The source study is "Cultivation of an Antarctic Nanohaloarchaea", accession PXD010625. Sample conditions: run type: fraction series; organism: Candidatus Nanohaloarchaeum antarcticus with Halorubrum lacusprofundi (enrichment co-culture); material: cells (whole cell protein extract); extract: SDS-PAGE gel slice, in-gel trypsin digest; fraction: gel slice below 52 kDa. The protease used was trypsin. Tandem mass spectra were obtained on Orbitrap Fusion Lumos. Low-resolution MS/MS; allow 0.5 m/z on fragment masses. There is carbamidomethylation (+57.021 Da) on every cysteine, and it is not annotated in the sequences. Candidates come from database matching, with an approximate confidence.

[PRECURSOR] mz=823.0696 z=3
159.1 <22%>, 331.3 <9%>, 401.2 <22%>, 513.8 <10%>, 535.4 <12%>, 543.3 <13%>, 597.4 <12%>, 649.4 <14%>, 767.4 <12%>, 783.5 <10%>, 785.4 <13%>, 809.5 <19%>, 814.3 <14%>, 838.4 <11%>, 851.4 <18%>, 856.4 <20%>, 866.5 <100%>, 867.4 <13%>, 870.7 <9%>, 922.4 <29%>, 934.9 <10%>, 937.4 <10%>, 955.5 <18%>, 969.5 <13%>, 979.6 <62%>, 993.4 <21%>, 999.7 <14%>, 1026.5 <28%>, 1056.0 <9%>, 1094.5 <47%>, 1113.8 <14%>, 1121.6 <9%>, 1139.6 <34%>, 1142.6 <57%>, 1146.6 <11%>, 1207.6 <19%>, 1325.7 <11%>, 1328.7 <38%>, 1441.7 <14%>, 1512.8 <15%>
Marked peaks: y3 +AIK 331.3 | y5 +GF 535.4 | y6 +N 649.4 | y7 +C 809.5 | y8 +G 866.5 | y9 +L 979.6 | y10 +Y 1142.6 | y11 +W 1328.7 | y12 +L 1441.7 | y13 +A 1512.8 | y19^2 1056.0 | y20^2 +D 1113.8 | b6 543.3 | b9 +PDT 856.4 | b10 +V 955.5 | b11 +A 1026.5 | b11^2 513.8 | b12 +L 1139.6 | b13 +W 1325.7 | b9-H2O 838.4 | b10-H2O 937.4 | b12-H2O 1121.6 | imm W 159.1 | y8 13C 867.4
Suggested sequence: AVADADPDTVALWYLGCNGFAIK (secure, 99%)
Chemical formula: C112H167N27O34S | Calculated monoisotopic mass: 2466.1889 Da | Precursor mass error: -0.8 ppm | Matched intensity: 67% | Observed mass: 2466.187 Da | Order not fixed by the main ion series: A1-A3, A5-D6, P7-T9, G19-F20, A21-K23